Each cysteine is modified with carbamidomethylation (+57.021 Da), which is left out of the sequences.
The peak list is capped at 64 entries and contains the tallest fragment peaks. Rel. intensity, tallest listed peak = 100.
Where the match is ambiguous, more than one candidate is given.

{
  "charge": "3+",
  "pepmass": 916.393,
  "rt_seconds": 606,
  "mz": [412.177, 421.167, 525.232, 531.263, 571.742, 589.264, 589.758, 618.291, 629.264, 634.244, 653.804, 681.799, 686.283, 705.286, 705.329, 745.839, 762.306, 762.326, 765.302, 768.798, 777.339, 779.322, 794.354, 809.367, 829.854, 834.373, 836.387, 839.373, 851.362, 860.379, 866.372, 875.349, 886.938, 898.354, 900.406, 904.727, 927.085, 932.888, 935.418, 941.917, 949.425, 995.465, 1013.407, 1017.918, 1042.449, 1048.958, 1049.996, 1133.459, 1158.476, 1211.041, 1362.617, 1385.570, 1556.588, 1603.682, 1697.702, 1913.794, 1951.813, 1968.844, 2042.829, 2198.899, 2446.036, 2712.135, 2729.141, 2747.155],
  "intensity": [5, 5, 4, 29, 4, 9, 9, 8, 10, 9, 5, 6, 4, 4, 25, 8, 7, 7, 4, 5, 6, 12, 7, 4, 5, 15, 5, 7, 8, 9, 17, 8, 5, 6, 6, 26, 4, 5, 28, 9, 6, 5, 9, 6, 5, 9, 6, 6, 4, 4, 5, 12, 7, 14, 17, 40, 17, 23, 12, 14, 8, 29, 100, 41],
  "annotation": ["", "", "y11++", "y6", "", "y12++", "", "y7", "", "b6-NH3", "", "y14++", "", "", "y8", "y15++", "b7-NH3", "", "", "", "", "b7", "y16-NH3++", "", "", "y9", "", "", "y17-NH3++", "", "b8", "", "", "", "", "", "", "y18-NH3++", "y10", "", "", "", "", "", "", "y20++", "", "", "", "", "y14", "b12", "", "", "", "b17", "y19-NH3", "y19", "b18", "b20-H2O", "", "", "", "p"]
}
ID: QSSYGQQSYNNQGQQNTESSGGQGGR
Reliability: 0.90
Modifications: none
Chemical formula: C107H163N39O47
Explained intensity: 49%
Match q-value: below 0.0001
Measured neutral mass: 2746.157 Da
Order taken from the database: Q1-Q6, Y9-N11, G13-Q14, G21-R26

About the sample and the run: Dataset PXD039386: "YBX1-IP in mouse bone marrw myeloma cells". Sampled organism(s): Mus musculus. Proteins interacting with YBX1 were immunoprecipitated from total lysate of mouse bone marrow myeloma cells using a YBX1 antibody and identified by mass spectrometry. The sample: material: bone marrow myeloma cells; treatment: immunoprecipitation with anti-YBX1 antibody; extract: YBX1 immunoprecipitate, in-gel trypsin digest. Protein cleavage by trypsin. The instrument in this experiment was Q Exactive HF; ions were fragmented by CID.